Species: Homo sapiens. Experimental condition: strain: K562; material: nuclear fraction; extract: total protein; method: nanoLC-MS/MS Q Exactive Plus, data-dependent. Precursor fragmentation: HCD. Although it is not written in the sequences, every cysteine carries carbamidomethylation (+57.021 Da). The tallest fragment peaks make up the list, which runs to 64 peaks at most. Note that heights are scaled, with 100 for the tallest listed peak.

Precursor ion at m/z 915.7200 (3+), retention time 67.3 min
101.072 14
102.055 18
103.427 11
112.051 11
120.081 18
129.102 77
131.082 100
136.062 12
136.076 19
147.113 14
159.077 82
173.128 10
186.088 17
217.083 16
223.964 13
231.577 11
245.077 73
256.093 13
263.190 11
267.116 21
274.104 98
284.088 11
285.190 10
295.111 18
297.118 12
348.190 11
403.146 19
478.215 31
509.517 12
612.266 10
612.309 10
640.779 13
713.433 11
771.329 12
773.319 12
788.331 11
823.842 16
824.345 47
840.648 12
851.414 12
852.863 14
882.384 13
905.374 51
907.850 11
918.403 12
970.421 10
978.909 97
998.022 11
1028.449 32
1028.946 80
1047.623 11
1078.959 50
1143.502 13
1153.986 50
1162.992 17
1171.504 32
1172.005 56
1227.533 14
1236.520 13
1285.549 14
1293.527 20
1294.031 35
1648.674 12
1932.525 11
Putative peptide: SADEGQ[Deamidated]TVFYTCTNCKFQEKEDS
ID confidence: toss-up
Next best: SADEGQTVFYTCTNCKFQEKEDS isolated at M+1 [toss-up]
Species: Homo sapiens
Assignments (best match):
  101.072 imm(Q)
  102.055 imm(E)
  120.081 imm(F)
  131.082 a_2
  136.076 imm(Y)
  159.077 b_2
  217.083 int. DE-CO
  245.077 int. DE
  256.093 b_3-H2O
  274.104 b_3
  348.190 int. TVF
  403.146 b_4
  478.215 y_4
  773.319 y_12++
  823.842 y_13++
  882.384 y_7
  905.374 y_14++
  978.909 y_15++
  1028.449 y_16++
  1078.959 y_17++
  1162.992 y_19-H2O++
  1172.005 y_19++
  1236.520 y_20++
  1294.031 y_21++